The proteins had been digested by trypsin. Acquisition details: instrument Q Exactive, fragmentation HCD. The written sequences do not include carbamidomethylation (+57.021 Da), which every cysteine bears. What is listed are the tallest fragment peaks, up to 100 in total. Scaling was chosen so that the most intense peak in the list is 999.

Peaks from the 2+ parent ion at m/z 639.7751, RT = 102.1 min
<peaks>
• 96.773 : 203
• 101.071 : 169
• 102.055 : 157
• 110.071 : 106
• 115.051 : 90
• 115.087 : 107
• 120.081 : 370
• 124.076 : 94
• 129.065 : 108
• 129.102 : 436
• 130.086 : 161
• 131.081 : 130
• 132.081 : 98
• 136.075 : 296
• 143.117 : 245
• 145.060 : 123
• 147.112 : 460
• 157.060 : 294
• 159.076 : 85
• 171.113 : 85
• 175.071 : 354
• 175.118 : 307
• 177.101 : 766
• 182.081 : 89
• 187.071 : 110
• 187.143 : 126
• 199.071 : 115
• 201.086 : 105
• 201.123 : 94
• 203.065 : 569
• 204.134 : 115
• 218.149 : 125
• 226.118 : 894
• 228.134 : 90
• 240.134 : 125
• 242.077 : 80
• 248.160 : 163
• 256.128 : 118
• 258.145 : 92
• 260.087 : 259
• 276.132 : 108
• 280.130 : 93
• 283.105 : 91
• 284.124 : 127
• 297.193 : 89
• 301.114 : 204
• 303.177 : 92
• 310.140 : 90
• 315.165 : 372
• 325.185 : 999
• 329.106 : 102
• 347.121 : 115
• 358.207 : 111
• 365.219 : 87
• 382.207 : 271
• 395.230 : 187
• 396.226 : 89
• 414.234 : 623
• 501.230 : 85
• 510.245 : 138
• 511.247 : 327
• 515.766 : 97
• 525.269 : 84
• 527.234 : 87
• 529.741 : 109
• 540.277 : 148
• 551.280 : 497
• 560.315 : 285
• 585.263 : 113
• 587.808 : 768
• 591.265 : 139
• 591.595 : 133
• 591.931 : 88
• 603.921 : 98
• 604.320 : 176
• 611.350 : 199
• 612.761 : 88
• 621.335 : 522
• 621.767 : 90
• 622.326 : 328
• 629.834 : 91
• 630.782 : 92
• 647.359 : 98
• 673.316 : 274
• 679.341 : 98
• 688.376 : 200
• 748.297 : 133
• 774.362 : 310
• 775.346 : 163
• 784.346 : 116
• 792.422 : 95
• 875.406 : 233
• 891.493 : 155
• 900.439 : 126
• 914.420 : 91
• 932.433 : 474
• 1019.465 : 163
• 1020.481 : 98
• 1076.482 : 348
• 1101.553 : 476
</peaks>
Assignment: SDGSGTTYN(+0.98)FTK - 0.98
PTMs: deamidation on N9; Elemental formula: C54H79N13O23; Calculated monoisotopic mass: 1277.5412 Da; Share of listed intensity explained: 27%; Backbone bonds with an ion: 9 of 11
Peak identities: b(2) 203.07; y(8) 932.43; y(1) 147.11; y(1)-H2O 129.10; F immonium 120.08; a(2) 175.07; y(10) 1076.48; y(6) 774.36; Y immonium 136.08; y(5) 673.32; b(3) 260.09; y(7) 875.41; y(3) 395.23; y(2) 248.16; y(9) 1019.47; y(1)-NH3 130.09; b(4) 347.12; y(10)-H2O^2 529.74; b(4)-H2O 329.11; y(8)-H2O 914.42; y(9)-H2O^2 501.23; b(3)-H2O 242.08